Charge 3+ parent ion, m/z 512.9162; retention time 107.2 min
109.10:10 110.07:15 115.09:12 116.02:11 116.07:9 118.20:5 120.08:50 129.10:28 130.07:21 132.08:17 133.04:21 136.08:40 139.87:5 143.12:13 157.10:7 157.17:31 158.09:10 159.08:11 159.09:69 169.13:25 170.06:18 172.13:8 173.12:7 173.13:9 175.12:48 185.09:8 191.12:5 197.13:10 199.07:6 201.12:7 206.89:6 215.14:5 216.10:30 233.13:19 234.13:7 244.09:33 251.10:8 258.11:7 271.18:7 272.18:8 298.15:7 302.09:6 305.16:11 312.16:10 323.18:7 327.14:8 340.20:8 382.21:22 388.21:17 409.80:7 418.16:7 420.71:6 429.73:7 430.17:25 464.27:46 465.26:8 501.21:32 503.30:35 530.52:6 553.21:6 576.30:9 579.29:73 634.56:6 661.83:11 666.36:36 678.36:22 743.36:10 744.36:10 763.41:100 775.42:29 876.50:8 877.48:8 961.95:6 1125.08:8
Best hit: (+57.02)-GEWAC(+57.02)IPYSQLR - moderate, 70%
Precursor neutral mass: 1535.727 Da
Annotated peaks:
imm C(cam) 133.04
imm Y 136.08
y1-NH3 158.09
imm W 159.09
y1 175.12
a2 216.10
b2 244.09
y2-NH3 271.18
y6++ 382.21
int. WAC(+57.02) 418.16
b3 430.17
b4 501.21
y4 503.30
y5 666.36
y6 763.41
y7 876.50

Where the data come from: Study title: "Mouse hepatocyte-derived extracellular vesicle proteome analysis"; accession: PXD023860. Organism: Mus musculus. Study of the proteome of extracellular vesicles released by wild-type mouse AML12 hepatocytes, examining fibronectin (FN1) as an EV constituent. EVs were purified from serum-free conditioned medium by differential ultracentrifugation and analysed by shotgun proteomics; no comparison groups are present in the deposited runs. The sample: strain: AML12; material: extracellular vesicles from hepatocyte conditioned medium; genotype: wild type; medium: serum-free medium; time: 48 h conditioning; extract: ultracentrifugation EV pellet. enzyme=trypsin. The peptides were measured on Q Exactive.